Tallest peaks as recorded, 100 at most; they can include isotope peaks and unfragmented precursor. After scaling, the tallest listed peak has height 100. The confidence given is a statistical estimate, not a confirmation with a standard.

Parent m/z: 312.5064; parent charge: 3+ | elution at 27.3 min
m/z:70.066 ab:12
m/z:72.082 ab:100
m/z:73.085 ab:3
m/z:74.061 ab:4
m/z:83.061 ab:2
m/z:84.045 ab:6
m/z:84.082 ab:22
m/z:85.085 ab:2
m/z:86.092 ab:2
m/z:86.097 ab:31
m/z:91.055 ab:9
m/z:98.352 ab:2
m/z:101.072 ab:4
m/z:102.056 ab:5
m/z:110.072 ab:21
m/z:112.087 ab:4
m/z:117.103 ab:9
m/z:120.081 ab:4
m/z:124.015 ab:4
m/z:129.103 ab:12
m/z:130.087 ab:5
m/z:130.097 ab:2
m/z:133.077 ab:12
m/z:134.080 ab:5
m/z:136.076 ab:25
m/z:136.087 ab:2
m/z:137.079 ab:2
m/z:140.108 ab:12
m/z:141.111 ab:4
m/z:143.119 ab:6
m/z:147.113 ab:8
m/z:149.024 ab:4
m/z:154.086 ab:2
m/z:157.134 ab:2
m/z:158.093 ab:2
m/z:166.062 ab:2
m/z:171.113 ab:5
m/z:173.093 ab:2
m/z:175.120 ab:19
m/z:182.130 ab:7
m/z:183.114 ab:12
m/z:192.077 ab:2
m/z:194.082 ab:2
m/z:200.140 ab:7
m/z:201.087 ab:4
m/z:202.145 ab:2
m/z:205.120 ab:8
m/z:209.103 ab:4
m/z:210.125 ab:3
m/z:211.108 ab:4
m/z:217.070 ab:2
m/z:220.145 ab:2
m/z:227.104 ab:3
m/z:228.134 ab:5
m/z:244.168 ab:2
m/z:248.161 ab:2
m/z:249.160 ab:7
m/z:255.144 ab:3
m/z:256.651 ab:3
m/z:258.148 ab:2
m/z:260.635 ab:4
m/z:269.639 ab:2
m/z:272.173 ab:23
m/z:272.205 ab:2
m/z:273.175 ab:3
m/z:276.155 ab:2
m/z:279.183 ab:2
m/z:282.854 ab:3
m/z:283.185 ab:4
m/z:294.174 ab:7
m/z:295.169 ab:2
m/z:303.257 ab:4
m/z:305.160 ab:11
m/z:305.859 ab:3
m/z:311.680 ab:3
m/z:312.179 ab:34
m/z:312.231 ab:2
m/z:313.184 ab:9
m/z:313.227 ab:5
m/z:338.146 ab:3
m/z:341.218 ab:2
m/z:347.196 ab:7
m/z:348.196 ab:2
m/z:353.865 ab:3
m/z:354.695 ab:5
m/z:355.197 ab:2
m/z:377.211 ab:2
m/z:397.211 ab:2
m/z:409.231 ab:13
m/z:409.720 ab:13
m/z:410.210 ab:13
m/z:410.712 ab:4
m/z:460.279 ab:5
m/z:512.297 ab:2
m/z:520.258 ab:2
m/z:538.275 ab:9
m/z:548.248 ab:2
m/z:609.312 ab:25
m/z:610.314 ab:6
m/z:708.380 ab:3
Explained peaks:
mz,ion
175.120,y1
272.173,y2
409.231,y3
205.120,y3++
538.275,y4
269.639,y4++
609.312,y5
305.160,y5++
708.380,y6
354.695,y6++
228.134,b2
158.093,y1-NH3
255.144,y2-NH3
520.258,y4-H2O
260.635,y4-H2O++
409.720,y7-H2O++
410.210,y7-NH3++
210.125,b2-H2O
211.108,b2-NH3
200.140,a2
143.119,int. VA-CO
171.113,int. VA
173.093,int. AE-CO
201.087,int. AE
338.146,int. AEH
70.066,immonium P
72.082,immonium V
84.045,immonium E-H2O
101.072,immonium Q
102.056,immonium E
110.072,immonium H
112.087,immonium R-NH3
73.085,immonium V isotope
273.175,y2 isotope
355.197,y6++ isotope
410.712,y7-NH3++ isotope
610.314,y5 isotope
Top hit: VQVAEHPR [almost certain]
Modifications: none; Chemical formula: C40H66N14O12; Precursor mass error: -1.2 ppm; Cleavages seen: 6 of 7; Source protein: N-acetylgalactosamine kinase (GALK2, Q01415); Organism: Homo sapiens; Observed mass: 934.497 Da

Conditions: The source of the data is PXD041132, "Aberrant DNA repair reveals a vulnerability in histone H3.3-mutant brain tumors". Organism(s): Homo sapiens. Conditions of this sample: strain: U2OS; material: cells (histone gel bands from total extract). Proteolysis was carried out with trypsin. Precursors were fragmented using HCD; instrument: Q Exactive HF.